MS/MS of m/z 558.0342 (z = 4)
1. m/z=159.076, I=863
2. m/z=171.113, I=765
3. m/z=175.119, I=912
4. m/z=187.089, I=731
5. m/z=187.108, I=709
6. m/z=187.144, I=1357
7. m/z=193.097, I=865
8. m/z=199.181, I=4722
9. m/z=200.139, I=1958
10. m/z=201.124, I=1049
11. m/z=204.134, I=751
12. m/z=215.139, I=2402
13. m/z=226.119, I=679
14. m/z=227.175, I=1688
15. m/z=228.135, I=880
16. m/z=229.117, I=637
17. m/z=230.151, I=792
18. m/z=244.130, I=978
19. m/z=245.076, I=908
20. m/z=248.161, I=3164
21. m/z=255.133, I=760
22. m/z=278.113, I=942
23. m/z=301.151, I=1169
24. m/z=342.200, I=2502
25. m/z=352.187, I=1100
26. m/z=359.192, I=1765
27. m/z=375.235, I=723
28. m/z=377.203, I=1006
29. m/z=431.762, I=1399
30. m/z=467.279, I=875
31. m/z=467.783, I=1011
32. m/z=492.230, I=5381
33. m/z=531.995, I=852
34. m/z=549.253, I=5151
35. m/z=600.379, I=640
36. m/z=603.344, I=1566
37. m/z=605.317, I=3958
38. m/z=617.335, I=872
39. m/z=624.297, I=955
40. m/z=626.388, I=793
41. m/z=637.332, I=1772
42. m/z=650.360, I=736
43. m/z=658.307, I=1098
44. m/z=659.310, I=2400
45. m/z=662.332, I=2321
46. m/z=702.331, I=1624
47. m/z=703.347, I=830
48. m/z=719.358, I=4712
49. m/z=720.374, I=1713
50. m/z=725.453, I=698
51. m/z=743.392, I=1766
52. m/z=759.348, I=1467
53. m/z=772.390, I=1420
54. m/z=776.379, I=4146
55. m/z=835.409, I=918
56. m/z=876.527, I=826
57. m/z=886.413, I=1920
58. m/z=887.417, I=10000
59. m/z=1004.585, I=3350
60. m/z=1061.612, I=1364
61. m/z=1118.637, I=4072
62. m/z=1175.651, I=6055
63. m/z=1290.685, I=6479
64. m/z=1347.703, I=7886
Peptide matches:
#1 KD[+57.0215]VLIVHAAGNDGYNIDETK - 35%
#2 K[+57.0215]DVLIVHAAGNDGYNIDETK - 20%
#3 none of these - 45%
Neutral mass: 2228.108 Da
Fragment assignments (first sequence):
- int. LI-CO, 199.18
- int. NI-CO, 200.14
- int. ID-CO, 201.12
- int. LI, 227.18
- int. NI, 228.14
- int. ID, 229.12
- y2-H2O, 230.15
- int. DE, 245.08
- y2, 248.16
- int. YN, 278.11
- b2, 301.15
- y3-H2O, 359.19
- y3, 377.20
- b7 2+, 431.76
- b8 2+, 467.28
- b8 2+ iso1, 467.78
- y4, 492.23
- y5, 605.32
- b5, 626.39
- b12-NH3 2+, 637.33
- y6-NH3, 702.33
- y6, 719.36
- b6, 725.45
- b9, 1004.59
- b10, 1061.61
- b11, 1175.65
- b12, 1290.69
- b13, 1347.70

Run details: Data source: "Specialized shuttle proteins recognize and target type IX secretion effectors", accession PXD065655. Taxonomy: Flavobacterium johnsoniae. The sample: strain: CJ1827 (streptomycin-resistant derivative of ATCC 17061); material: cell lysate; medium: Casitone Yeast Extract (CYE); extract: anti-GFP co-immunoprecipitation after DSSO cross-linking. Cleavage enzyme: trypsin. The experiment used Q Exactive Plus as its mass spectrometer. Fragment peaks have been charge-reduced to 1+ wherever their charge could be determined.